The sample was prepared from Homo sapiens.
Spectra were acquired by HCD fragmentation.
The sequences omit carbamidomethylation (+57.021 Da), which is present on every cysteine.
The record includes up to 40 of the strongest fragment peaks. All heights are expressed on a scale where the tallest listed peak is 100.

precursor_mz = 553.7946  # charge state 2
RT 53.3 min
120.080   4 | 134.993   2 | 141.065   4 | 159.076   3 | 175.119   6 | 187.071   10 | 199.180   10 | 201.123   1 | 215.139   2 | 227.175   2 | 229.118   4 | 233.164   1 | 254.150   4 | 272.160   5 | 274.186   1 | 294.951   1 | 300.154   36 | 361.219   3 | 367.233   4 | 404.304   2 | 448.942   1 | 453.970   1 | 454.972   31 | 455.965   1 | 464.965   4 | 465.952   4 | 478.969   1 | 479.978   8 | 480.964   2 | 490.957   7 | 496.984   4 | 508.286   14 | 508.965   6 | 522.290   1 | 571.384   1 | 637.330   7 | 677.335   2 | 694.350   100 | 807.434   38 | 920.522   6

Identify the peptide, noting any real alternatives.
ADLLGEFSVR
Confidence: almost certain, 99%
Runners-up: none found

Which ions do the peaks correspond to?
  175.12 y1
  274.19 y2
  361.22 y3
  508.29 y4
  637.33 y5
  694.35 y6
  807.43 y7
  920.52 y8
  187.07 b2
  300.15 b3
  159.08 a2
  272.16 a3
  199.18 LL-CO internal
  201.12 DL-CO internal
  227.18 LL internal
  229.12 DL internal
  120.08 immonium F

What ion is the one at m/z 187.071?
Identity of m/z 187.071: b2 - the first 2 residues (AD), charge 1+.

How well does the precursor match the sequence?
Theoretical m/z = 553.7957, thus error = -1.9 ppm.

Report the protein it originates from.
C-Jun-amino-terminal kinase-interacting protein 3 (MAPK8IP3, Q9UPT6), residues 401 to 410.

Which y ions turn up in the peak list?
y1, y2, y3, y4, y5, y6, y7 and y8.